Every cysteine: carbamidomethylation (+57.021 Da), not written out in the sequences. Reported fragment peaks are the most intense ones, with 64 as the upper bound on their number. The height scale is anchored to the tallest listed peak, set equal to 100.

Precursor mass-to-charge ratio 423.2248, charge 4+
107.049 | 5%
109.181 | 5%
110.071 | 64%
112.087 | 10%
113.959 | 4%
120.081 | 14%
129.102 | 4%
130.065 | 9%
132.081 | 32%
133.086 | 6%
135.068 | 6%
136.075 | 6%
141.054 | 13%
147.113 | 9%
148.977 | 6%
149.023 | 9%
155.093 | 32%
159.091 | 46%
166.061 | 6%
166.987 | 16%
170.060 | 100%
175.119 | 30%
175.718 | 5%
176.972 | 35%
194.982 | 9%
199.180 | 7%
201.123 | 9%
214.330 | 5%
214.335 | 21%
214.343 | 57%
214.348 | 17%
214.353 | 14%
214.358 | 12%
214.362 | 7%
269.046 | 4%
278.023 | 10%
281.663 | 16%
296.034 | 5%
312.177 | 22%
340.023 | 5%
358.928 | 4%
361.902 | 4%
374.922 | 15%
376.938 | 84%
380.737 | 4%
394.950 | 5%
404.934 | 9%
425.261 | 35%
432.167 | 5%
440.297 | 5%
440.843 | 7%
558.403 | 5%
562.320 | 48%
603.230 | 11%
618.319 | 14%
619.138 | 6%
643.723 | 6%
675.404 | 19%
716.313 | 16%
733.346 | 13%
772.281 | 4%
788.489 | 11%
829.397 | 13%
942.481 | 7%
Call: WCRDNGILLHIHR [very high, 99%]
Theoretical neutral mass: 1688.8682 Da; Precursor mass error: +1.1 ppm; Explained intensity: 30%; Backbone bonds with an ion: 6 of 12; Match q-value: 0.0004; Protein: Ribulose bisphosphate carboxylase large chain (cbbL, P54205); Residues: 278-290; Observed mass: 1688.870 Da
Assignments:
110.071 → immonium H
112.087 → immonium R-NH3
159.091 → immonium W
175.119 → y1
281.663 → y4++
312.177 → y2
425.261 → y3
432.167 → int CRD
562.320 → y4
675.404 → y5
772.281 → b6-NH3
788.489 → y6

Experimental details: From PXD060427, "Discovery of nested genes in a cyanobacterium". The sample analysed here came from Synechocystis sp. PCC 6803. The sample: strain: PCC 6803; material: cells; genotype: wild type with plasmid pVZ322S expressing Chr1_116115-3xFLAG; treatment: bait: Chr1_116115-3xFLAG; time: 24 h after rhamnose induction; medium: CD medium (high-density cultivation); extract: anti-FLAG co-immunoprecipitation eluate. Peptides were generated by digestion with trypsin. Measurements were performed with Q Exactive HF as the instrument. Fragments with a clear isotope pattern were recalculated as singly charged ions.